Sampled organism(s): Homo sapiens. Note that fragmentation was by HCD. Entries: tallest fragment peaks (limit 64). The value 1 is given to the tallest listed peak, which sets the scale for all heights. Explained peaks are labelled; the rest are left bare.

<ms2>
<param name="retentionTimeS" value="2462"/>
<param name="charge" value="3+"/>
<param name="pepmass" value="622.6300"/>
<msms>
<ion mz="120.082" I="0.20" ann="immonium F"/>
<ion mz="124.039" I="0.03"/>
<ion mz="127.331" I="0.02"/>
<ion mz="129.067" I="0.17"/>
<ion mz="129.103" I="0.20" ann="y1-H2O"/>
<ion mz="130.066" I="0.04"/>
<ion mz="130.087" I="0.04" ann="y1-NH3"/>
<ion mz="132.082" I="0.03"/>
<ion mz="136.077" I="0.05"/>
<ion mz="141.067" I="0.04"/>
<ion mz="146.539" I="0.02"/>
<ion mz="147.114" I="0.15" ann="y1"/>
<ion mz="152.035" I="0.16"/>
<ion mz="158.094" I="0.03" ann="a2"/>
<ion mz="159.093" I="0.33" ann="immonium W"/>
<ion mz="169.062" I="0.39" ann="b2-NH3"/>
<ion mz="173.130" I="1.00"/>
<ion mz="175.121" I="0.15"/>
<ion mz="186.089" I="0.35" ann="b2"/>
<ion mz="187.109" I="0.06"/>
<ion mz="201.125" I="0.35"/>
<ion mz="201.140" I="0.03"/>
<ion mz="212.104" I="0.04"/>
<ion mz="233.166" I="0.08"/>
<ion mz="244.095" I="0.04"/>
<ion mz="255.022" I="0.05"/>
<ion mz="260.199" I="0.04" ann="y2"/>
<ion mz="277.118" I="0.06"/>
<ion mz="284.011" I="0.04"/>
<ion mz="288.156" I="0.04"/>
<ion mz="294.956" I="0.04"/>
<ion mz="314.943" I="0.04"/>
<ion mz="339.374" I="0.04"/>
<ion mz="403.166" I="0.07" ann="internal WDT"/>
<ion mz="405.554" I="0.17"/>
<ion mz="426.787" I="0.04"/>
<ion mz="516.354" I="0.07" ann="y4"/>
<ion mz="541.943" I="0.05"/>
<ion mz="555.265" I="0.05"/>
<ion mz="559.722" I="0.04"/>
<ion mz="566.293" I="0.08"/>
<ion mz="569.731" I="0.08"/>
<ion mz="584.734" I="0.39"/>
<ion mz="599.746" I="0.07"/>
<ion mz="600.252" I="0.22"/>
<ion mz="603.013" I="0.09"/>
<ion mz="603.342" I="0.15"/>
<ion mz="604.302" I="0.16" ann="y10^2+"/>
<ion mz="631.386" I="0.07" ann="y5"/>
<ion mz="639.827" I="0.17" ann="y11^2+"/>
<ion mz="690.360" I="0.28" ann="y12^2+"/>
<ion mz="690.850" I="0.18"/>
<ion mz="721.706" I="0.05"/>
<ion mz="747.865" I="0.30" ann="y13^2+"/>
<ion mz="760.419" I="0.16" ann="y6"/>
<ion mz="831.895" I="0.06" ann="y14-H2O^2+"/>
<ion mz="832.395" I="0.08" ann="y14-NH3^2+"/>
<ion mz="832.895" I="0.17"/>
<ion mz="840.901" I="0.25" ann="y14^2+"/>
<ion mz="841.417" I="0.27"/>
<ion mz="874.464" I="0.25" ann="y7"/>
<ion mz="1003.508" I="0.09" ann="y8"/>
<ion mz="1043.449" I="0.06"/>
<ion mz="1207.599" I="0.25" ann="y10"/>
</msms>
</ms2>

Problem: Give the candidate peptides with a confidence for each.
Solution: GQWDTAGFENEDQKLK 99%